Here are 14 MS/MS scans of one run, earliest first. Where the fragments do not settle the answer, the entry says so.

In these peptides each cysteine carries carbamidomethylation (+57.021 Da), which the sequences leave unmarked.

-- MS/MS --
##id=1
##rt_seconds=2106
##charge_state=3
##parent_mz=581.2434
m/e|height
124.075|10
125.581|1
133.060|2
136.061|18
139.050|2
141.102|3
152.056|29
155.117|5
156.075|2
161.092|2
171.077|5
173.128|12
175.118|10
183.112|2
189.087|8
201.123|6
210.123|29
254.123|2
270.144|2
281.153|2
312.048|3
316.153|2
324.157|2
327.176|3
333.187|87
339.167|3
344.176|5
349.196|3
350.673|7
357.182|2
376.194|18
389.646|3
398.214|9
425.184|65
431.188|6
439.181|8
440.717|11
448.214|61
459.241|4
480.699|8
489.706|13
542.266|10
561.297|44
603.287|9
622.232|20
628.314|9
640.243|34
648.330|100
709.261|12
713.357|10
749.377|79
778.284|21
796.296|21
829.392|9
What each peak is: 175.118 y1 +R; 333.187 y3 +GT; 448.214 y4 +D; 561.297 y5 +L; 281.153 y5^2; 648.330 y6 +S; 749.377 y7 +T; 640.243 b6; 431.188 y4-17; 316.153 y6-17^2; 459.241 y9-18^2; 327.176 b3-98; 398.214 b4-98; 542.266 b6-98; 622.232 b6-18; 709.261 b7-98; 796.296 b8-98; 161.092 internal TS-28; 171.077 internal TS-18; 173.128 internal VT-28; 183.112 internal VT-18; 189.087 internal TS; 201.123 internal VT
Sequences that fit:
1) S[Phospho]RTASGS[Phospho]SVTSLDGTR	0.35
2) SRT[Phospho]ASGS[Phospho]SVTSLDGTR	0.20
3) S[Phospho]RTASGSS[Phospho]VTSLDGTR	0.15
4) SRT[Phospho]ASGSS[Phospho]VTSLDGTR	0.15

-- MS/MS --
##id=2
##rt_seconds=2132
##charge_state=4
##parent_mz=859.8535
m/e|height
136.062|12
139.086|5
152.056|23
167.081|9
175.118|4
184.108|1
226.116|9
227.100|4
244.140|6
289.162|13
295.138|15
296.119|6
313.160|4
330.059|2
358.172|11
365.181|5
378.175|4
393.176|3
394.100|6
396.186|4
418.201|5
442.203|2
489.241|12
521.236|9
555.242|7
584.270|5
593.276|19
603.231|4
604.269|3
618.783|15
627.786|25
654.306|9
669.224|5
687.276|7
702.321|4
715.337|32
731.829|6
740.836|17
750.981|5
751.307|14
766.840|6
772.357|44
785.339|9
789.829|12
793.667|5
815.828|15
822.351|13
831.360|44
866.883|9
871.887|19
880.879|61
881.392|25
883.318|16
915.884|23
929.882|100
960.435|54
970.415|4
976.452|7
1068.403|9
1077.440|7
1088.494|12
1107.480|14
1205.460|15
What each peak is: 175.118 y1 +R; 289.162 y2 +N; 418.201 y3 +E; 489.241 y4 +A; 715.337 y6 +PE; 358.172 y6^2; 772.357 y7 +G; 960.435 y9 +TS; 1088.494 y10 +Q; 593.276 y11^2 +P; 789.829 y14^2 +PES[Phospho]; 244.140 b2 +RS; 669.224 b5 +S[Phospho]EE; 883.318 b7 +VD; 1068.403 b9 +GQ; 1205.460 b10 +H; 603.231 b10^2; 687.276 b12^2 +PA; 751.307 b13^2 +Q; 815.828 b14^2 +E; 929.882 b16^2 +EV; 584.270 y11-18^2; 627.786 y12-98^2; 740.836 y14-98^2; 313.160 b3-98; 442.203 b4-98; 785.339 b7-98; 393.176 b7-98^2; 970.415 b9-98; 1107.480 b10-98; 702.321 b13-98^2; 766.840 b14-98^2; 831.360 b15-98^2; 1077.440 b19-98^2; 226.116 internal PQ; 394.100 internal PES[Phospho]; 555.242 internal PAQEE; 654.306 internal PAQEEV
Sequences that fit:
1) RSS[Phospho]EEVDGQHPAQEEVPES[Phospho]PQTSGPEAENR	0.85
2) RS[Phospho]SEEVDGQHPAQEEVPES[Phospho]PQTSGPEAENR	0.15
Mass error: -1.2 ppm

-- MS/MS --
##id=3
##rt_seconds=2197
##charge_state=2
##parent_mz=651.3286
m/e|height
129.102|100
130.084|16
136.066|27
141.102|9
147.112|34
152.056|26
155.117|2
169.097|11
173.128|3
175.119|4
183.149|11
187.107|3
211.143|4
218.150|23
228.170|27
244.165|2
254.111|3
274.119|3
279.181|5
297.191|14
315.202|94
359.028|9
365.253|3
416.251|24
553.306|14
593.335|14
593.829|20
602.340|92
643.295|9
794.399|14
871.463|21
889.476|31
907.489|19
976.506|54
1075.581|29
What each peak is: 147.112 y1 +K; 218.150 y2 +A; 315.202 y3 +P; 416.251 y4 +T; 794.399 y7 +NTY; 907.489 y8 +L; 228.170 b2 +KV; 129.102 y1-18; 130.084 y1-17; 976.506 y9-98; 1075.581 y10-98; 211.143 b2-17; 297.191 b3-98; 889.476 b8-98; 602.340 prec-98^2; 141.102 internal PA-28; 169.097 internal PA
Sequences that fit:
1) KVS[Phospho]LNTYTPAK	0.99
Mass error: -0.1 ppm

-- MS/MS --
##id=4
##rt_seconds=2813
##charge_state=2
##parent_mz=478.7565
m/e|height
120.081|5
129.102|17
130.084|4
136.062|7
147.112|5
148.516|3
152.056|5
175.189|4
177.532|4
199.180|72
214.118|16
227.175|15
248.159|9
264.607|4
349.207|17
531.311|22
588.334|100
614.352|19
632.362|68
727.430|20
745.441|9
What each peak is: 147.112 y1 +K; 248.159 y2 +T; 349.207 y3 +T; 227.175 b2 +LL; 129.102 y1-18; 130.084 y1-17; 531.311 y5-98; 632.362 y6-98; 745.441 y7-98; 199.180 a2
Sequences that fit:
1) LLTS[Phospho]ITTK	0.95
Mass error: -0.7 ppm

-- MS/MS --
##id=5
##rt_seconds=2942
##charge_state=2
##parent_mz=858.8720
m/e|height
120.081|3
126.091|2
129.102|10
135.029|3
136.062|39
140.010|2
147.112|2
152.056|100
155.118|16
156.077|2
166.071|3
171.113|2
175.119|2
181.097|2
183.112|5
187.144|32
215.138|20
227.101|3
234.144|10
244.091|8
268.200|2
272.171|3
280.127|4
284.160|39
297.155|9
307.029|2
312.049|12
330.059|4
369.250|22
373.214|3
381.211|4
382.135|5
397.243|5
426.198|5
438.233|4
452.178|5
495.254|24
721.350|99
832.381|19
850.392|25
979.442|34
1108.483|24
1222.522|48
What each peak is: 147.112 y1 +K; 234.144 y2 +S; 381.211 y3 +F; 438.233 y4 +G; 495.254 y5 +G; 721.350 y7 +PE; 850.392 y8 +E; 979.442 y9 +E; 1108.483 y10 +E; 1222.522 y11 +N; 215.138 b2 +TL; 382.135 b3 +S[Phospho]; 129.102 y1-18; 832.381 y8-18; 284.160 b3-98; 397.243 b4-98; 187.144 a2; 227.101 internal EP; 244.091 internal NE; 120.081 immonium F
Sequences that fit:
1) TLS[Phospho]INEEEPEGGFSK	0.95
Mass error: +0.2 ppm

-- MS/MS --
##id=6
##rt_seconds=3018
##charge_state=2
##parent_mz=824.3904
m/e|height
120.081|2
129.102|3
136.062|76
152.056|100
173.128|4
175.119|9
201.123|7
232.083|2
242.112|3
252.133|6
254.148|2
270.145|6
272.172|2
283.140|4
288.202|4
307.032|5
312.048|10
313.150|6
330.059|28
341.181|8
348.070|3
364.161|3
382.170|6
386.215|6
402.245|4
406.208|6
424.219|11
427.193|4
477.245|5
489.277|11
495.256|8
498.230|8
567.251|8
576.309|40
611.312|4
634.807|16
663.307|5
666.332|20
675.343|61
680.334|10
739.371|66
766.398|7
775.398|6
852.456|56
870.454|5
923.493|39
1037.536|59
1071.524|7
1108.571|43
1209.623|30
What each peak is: 175.119 y1 +R; 288.202 y2 +L; 402.245 y3 +N; 489.277 y4 +S; 576.309 y5 +S; 739.371 y6 +Y; 852.456 y7 +L; 923.493 y8 +A; 1037.536 y9 +N; 1108.571 y10 +A; 1209.623 y11 +T; 201.123 b2 +LS; 675.343 y13-98^2; 270.145 b3-98; 341.181 b4-98; 173.128 a2; 775.398 prec-98^2
Sequences that fit:
1) LSS[Phospho]ATANALYSSNLR	0.98
Mass error: -0.2 ppm

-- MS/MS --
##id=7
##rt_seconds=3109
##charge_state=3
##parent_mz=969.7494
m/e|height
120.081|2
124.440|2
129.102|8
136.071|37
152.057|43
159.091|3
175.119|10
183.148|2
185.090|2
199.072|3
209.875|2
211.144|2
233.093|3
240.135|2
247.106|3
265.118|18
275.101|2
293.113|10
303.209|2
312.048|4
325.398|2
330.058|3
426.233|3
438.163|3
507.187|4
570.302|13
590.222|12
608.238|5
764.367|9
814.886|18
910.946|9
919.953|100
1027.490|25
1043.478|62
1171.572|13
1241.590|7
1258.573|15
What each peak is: 175.119 y1 +R; 570.302 y4 +TFF; 1043.478 y9; 1171.572 y10 +K; 764.367 y14^2; 814.886 y15^2 +T; 919.953 y17^2 +PL; 293.113 b2 +EY; 910.946 y17-18^2; 275.101 b2-18; 438.163 b3-18; 265.118 a2; 183.148 internal PL-28; 185.090 internal PS; 211.144 internal PL; 426.233 internal PLTN; 120.081 immonium F
Sequences that fit:
1) EYYS[Phospho]TESEPLTNGGQKPSSSDTFFR	0.35
2) EYYSTES[Phospho]EPLTNGGQKPSSSDTFFR	0.30
3) EYYST[Phospho]ESEPLTNGGQKPSSSDTFFR	0.20

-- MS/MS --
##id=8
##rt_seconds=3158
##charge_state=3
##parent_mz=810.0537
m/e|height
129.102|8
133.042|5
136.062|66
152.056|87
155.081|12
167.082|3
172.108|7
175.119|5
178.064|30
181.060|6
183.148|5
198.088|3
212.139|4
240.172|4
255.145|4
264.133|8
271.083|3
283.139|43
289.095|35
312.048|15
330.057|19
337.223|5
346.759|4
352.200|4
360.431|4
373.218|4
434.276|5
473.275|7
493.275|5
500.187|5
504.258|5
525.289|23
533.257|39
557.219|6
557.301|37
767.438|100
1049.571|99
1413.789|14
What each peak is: 175.119 y1 +R; 373.218 y3 +PT; 557.301 y5 +PS; 767.438 y7 +PL; 1049.571 y10 +PGQ; 525.289 y10^2; 1413.789 y14; 289.095 b2 +CQ; 500.187 b5 +PGG; 557.219 b6 +G; 271.083 b2-18; 133.042 a1; 155.081 internal PG; 283.139 internal QPG; 493.275 internal PGQPL
Sequences that fit:
1) CQPGGGPPS[Phospho]PPPGIPGQPLPSPTR	0.90
Mass error: -0.6 ppm

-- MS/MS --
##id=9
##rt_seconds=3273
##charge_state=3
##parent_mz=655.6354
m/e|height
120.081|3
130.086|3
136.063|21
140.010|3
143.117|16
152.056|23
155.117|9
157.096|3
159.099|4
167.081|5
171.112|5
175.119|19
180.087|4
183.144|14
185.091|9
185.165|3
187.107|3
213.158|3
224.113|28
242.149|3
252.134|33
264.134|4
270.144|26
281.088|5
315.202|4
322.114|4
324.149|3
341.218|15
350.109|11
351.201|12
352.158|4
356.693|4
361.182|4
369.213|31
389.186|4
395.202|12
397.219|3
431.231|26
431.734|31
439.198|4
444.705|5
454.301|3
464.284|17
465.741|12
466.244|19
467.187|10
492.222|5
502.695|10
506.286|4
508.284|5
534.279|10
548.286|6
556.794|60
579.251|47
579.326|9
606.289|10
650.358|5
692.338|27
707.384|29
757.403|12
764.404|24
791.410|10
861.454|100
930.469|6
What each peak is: 175.119 y1 +R; 361.182 y3 +AD; 492.222 y4 +M; 579.251 y5 +S; 692.338 y6 +I; 171.112 b2 +VA; 143.117 a2
Sequences that fit:
1) VAPLWHSSS[Phospho]EVISMADR	0.35
2) VAPLWHSS[Phospho]SEVISMADR	0.30
3) VAPLWHS[Phospho]SSEVISMADR	0.25

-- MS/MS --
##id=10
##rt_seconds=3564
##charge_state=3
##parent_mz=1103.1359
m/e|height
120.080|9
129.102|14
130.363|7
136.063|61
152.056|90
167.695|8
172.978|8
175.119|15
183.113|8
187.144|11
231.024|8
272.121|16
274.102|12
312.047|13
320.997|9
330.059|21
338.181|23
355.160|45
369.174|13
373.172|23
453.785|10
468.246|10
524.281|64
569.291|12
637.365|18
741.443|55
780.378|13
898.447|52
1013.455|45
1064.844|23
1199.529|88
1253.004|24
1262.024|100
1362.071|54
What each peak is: 175.119 y1 +R; 338.181 y2 +Y; 524.281 y4 +SV; 637.365 y5 +L; 898.447 y7 +CT; 1013.455 y8 +D; 1199.529 y10 +GE; 272.121 b3 +VGD; 373.172 b4 +T; 355.160 b4-18; 468.246 b5-18; 569.291 b6-18; 129.102 a2; 274.102 internal GDT
Sequences that fit:
1) VGDTITVAAWNHSAS[Phospho]MEEEGEDCTLSVYR	0.45
2) VGDTITVAAWNHS[Phospho]ASMEEEGEDCTLSVYR	0.40
3) VGDTIT[Phospho]VAAWNHSASMEEEGEDCTLSVYR	0.05

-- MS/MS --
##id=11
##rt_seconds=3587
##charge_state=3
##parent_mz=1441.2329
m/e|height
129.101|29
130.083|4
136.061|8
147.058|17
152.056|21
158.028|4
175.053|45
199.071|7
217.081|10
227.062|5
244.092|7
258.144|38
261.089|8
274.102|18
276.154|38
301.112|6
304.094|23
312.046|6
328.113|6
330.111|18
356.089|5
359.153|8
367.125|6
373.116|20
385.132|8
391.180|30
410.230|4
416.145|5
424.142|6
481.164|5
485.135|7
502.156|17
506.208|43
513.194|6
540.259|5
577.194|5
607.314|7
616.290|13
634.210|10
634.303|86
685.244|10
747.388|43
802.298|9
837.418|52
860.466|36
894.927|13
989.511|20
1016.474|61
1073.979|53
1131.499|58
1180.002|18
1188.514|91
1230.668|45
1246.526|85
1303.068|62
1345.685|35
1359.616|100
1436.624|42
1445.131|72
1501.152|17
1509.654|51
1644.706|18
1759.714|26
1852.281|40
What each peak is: 276.154 y2 +EK; 391.180 y3 +D; 506.208 y4 +D; 634.303 y5 +K; 747.388 y6 +I; 860.466 y7 +L; 989.511 y8 +E; 1230.668 y10 +QL; 261.089 b2 +ME; 129.101 y1-18; 258.144 y2-18; 616.290 y5-18; 607.314 y10-17^2; 330.111 b3-18; 244.092 internal EGG; 274.102 internal SEG; 301.112 internal DQG; 359.153 internal KDD
Sequences that fit:
1) MESEGGADDS[Phospho]VEEGDLLCDDDNEDQGDNQLELIKDDEK	0.30
2) MES[Phospho]EGGADDSVEEGDLLCDDDNEDQGDNQLELIKDDEK	0.30

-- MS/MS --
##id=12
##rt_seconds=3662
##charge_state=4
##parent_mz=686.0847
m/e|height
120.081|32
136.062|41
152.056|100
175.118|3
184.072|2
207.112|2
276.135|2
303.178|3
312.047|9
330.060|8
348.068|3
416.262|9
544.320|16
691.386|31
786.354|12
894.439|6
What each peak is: 175.118 y1 +R; 303.178 y2 +Q; 416.262 y3 +L; 544.320 y4 +Q; 691.386 y5 +F; 276.135 b5-17^2; 786.354 b14-18^2; 120.081 immonium F
Sequences that fit:
1) GRPEQLGS[Phospho]PLHSSYLNSFFQLQR	0.25
2) QQAHLRSHM[Oxidation]AEESKNEYAAQLQR	0.15
3) GRPEQLGSPLHSSYLNS[Phospho]FFQLQR	0.05
4) GRPEQLGSPLHSS[Phospho]YLNSFFQLQR	0.05

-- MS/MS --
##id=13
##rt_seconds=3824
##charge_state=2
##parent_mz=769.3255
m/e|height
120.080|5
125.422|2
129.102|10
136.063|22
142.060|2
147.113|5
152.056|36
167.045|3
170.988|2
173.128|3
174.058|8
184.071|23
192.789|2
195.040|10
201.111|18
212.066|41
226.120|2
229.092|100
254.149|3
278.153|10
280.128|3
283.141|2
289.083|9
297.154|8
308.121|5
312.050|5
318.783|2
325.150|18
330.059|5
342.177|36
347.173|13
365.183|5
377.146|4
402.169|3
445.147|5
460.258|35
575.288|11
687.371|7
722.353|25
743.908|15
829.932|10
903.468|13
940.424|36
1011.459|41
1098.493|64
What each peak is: 147.113 y1 +K; 278.153 y2 +M; 445.147 y3 +S[Phospho]; 229.092 b2 +NN; 342.177 b3 +L; 129.102 y1-18; 347.173 y3-98; 460.258 y4-98; 575.288 y5-98; 722.353 y6-98; 940.424 y8-98; 1011.459 y9-98; 1098.493 y10-98; 212.066 b2-17; 325.150 b3-17; 377.146 internal SASM; 120.080 immonium F
Sequences that fit:
1) NNLSASMFDLS[Phospho]MK	0.99
Mass error: +0.7 ppm

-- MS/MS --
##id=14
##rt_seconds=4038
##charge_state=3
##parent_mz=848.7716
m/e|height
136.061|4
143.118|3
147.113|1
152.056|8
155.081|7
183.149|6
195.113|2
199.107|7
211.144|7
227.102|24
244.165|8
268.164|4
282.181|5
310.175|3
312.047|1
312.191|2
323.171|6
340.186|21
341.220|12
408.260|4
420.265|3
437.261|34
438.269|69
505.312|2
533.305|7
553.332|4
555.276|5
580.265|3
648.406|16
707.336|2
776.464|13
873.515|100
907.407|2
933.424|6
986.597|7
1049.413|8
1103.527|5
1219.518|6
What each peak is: 147.113 y1 +K; 244.165 y2 +P; 341.220 y3 +P; 438.269 y4 +P; 648.406 y6 +PL; 776.464 y8 +GA; 873.515 y9 +P; 437.261 y9^2; 986.597 y10 +L; 268.164 b3 +GIP; 553.332 b6 +LAT; 1219.518 b12; 143.118 a2; 155.081 internal PG; 183.149 internal IP-28; 195.113 internal PP; 199.107 internal PE-28; 211.144 internal IP; 227.102 internal PE; 282.181 internal PLA; 323.171 internal PGAP; 340.186 internal PEL; 533.305 internal PGAPLP; 555.276 internal PLATGD
Sequences that fit:
1) GIPLATGDTS[Phospho]PEPELLPGAPLPPPK	0.75
2) GIPLATGDT[Phospho]SPEPELLPGAPLPPPK	0.10

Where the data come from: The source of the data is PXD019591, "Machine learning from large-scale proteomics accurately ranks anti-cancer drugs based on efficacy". Sampled organism(s): Homo sapiens. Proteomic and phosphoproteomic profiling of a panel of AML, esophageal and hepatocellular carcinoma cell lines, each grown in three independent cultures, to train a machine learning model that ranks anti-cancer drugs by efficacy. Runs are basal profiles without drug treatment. Urea lysis, trypsin digestion, Oasis HLB desalting, TiO2 phosphopeptide enrichment; LC-MS/MS on Dionex UltiMate 3000 with Q Exactive Plus, 60 min gradient, data-dependent HCD acquisition. Experimental condition: material: cancer cell line. Digestion: trypsin. Acquisition instrument: Q Exactive Plus.